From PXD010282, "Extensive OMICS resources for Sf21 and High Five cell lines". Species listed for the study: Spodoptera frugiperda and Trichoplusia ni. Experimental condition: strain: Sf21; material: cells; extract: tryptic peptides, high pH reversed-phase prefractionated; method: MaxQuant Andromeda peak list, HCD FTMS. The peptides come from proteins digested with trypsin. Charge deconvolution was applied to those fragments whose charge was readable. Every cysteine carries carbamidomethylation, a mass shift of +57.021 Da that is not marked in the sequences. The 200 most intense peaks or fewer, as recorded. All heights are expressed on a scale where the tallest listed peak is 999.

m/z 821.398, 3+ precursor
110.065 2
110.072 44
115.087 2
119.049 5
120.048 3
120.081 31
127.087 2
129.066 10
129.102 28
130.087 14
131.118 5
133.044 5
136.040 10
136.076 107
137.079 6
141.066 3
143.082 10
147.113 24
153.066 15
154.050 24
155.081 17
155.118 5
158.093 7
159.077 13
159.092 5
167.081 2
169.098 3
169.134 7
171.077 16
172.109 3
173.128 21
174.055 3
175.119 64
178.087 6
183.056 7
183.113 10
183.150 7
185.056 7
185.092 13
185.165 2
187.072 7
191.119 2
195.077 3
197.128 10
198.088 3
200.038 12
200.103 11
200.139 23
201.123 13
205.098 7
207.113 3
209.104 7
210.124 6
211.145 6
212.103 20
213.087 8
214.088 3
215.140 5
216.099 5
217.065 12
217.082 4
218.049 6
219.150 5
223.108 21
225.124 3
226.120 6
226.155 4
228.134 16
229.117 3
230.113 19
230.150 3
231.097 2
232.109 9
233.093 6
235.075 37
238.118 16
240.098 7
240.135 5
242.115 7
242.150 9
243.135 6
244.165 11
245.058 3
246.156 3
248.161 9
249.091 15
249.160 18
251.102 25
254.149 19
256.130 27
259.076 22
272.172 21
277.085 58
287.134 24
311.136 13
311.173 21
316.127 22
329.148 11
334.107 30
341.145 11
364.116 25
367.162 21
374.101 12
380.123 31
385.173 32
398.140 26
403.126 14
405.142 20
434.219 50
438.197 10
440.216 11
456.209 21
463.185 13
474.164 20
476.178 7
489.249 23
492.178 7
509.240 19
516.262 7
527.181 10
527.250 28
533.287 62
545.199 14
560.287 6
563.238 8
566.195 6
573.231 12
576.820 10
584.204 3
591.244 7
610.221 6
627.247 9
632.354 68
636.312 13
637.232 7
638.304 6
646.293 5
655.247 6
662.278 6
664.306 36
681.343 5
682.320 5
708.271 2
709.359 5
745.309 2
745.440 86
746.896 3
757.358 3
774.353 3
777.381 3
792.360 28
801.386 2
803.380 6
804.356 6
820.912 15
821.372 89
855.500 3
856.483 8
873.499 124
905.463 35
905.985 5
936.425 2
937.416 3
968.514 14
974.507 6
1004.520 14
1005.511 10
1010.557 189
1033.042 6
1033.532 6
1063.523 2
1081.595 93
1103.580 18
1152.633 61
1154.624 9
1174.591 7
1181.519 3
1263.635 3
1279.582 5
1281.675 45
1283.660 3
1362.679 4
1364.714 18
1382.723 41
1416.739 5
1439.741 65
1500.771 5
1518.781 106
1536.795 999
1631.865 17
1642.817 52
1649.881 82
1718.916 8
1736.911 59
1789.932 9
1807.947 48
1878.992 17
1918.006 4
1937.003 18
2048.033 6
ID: YSM(ox)EGAASLPGTEAAHQLVVCVR
ID confidence: very strong, 99%
Calculated monoisotopic mass: 2461.1730 Da
Species: Spodoptera frugiperda
Order not fixed by the main ion series: Y1-S2, C21-V22
Annotation:
y14+	1536.795
y8+	1010.557
y7+	873.499
Y immonium	136.076
y14-H2O+	1518.781
y9+	1081.595
y6+	745.440
y15+	1649.881
y5+	632.354
y13+	1439.741
y1+	175.119
y4+	533.287
y10+	1152.633
y16+	1736.911
internal M(ox)E	277.085
y3+	434.219
y17+	1807.947
y11+	1281.675
H immonium	110.072
y12+	1382.723
internal SM(ox)	235.075
internal PGTE	385.173
internal M(ox)EG	334.107
internal PGTEAA	527.250
internal PGT	256.130
b3+	398.140
internal SM(ox)E	364.116
b2+	251.102
internal GAAS	287.134
internal M(ox)E-H2O	259.076
a2+	223.108
internal SL-CO	173.128
internal PGTEA	456.209
internal M(ox)EGA	405.142
internal AAS-H2O	212.103
internal AAS	230.113
y12-H2O+	1364.714
y15-H2O+	1631.865
internal PG	155.081
y18+	1878.992
internal PGT-H2O	238.118
internal M(ox)E-CO	249.091
y19++	968.514
internal SL	201.123
internal AS	159.077
b4-CH4SO+	463.185
internal SM(ox)-H2O	217.065
internal EGAA	329.148
internal GAA	200.103
b4+	527.181
internal AA	143.082
y10++	576.820
internal SL-H2O	183.113
internal GA	129.066
internal QL	242.150
y17-H2O+	1789.932
a6+	627.247
internal TE-H2O	213.087
y16-H2O+	1718.916
y1-NH3+	158.093
b6-H2O+	637.232
internal EG	187.072
b6-CH4SO+	591.244
internal AH	209.104
y4-NH3+	516.262
internal LP-CO	183.150
b2-H2O+	233.093
b7-CH4SO+	662.278
internal LP	211.145
b5-H2O+	566.195
Y immonium 13C	137.079
b6+	655.247
y20-NH3+	2048.033
C(cam) immonium	133.044
y19-H2O+	1918.006
b5+	584.204
b12+	1181.519
internal AS-H2O	141.066
internal AA-CO	115.087
internal TE	231.097
b7-H2O+	708.271
internal PG-CO	127.087